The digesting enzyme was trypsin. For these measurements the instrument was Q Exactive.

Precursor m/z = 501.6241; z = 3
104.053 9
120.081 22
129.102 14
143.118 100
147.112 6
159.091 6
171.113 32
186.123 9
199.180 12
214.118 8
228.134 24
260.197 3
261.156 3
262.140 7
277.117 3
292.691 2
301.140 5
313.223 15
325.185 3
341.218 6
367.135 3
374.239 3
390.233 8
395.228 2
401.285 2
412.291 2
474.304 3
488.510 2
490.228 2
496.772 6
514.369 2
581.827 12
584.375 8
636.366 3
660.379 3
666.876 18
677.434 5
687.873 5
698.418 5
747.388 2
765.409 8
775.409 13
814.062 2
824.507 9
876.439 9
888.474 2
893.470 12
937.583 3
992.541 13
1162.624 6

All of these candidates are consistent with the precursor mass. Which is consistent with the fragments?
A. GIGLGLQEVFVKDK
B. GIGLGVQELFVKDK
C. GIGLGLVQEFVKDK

C. Count of matched b and y ions: 12 for A, 10 for B and 14 for C.

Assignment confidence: near certain
Fragment ions:
- 143.118: a2
- 171.113: b2
- 228.134: b3
- 120.081: imm. F
- 666.876: y12++
- 313.223: a4
- 129.102: y1-H2O
- 992.541: y8
- 893.470: y7
- 581.827: y10++
- 876.439: y7-NH3
- 765.409: y6
- 390.233: y3
- 262.140: y2
- 147.112: y1
- 341.218: b4
- 1162.624: y10
- 496.772: y8++
- 277.117: int EF
- 636.366: y5
Apparently also in the isolation window: NVFENVVNPILNK, charge 3, m/z 500.61; its peaks: b2 214.118, y2 261.156, y3 374.239, b4 490.228, y5 584.375, y6 698.418